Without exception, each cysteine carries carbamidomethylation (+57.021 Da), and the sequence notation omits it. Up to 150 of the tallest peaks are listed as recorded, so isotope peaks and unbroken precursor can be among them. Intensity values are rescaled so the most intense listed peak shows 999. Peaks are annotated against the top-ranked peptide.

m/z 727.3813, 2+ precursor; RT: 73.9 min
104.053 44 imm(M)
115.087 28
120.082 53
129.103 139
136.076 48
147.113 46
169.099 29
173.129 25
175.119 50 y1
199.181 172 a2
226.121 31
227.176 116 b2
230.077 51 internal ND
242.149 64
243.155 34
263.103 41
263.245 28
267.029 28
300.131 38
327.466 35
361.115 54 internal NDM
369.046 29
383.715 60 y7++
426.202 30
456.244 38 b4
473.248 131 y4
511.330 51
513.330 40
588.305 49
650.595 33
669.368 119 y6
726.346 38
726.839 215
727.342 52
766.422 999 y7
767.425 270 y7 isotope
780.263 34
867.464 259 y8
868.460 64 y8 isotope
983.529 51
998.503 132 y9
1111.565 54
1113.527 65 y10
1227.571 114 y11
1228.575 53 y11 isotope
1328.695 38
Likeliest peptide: LLNDMTPPVNPSR 99%
Mods: none; Molecular formula: C62H104N18O20S; Calculated monoisotopic mass: 1452.7395 Da; Precursor error: +5.9 ppm; Cleavages seen: 8 of 12; Precursor neutral mass: 1452.748 Da; Peptide ends: one end was not made by the enzyme; Stretches of unproven order: P8-V9, N10-S12

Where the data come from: Organism of origin: Mus musculus. The sample: strain: A20; tumor type: B cell lymphoma; extract: membrane-enriched fraction. The digestion used trypsin. The mass spectrometer used was Q Exactive, with HCD as the fragmentation method.